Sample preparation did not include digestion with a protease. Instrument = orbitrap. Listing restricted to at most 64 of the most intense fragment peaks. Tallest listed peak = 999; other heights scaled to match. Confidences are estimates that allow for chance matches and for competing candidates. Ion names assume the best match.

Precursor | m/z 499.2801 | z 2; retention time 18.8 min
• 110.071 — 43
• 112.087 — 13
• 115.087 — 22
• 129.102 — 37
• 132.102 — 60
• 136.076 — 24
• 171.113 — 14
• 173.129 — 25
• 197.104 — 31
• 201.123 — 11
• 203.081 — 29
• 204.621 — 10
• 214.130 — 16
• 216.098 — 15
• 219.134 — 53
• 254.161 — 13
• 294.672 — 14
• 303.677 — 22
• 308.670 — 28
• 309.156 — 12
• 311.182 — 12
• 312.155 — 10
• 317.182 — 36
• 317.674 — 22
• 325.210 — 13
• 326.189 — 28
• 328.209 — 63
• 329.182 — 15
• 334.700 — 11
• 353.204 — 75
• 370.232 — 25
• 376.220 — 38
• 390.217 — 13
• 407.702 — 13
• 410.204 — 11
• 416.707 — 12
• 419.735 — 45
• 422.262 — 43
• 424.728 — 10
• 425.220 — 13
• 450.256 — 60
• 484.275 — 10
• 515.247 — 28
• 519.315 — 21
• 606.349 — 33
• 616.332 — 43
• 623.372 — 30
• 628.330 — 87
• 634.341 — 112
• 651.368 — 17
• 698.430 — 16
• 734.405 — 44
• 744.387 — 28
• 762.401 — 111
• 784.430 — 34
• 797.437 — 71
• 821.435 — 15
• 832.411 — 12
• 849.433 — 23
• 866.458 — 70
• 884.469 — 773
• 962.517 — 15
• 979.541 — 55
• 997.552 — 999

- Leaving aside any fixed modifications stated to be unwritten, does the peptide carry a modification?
  Modifications to report: none.

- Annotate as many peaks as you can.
  112.087 = immonium R-NH3, 132.102 = y1, 197.104 = b2-NH3, 201.123 = y2-H2O, 214.130 = b2, 219.134 = y2, 317.182 = b6-H2O^2, 317.674 = b6-NH3^2, 326.189 = b6^2, 329.182 = y3-H2O, 353.204 = b3-NH3, 370.232 = b3, 390.217 = b7^2, 410.204 = int. PPSQ, 424.728 = b8-H2O^2, 425.220 = b8-NH3^2, 450.256 = b4-NH3, 623.372 = a6, 628.330 = y6, 634.341 = b6-NH3, 651.368 = b6, 762.401 = b7-NH3, 784.430 = y7, 849.433 = b8-NH3, 866.458 = b8, 997.552 = precursor

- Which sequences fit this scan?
  GRRPPSQSL, 0.99

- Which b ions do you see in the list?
  b2, b3, b6, b7 and b8.

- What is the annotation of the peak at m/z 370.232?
  m/z 370.232 is assigned as b3, that is, the first 3 residues (GRR), charge 1+.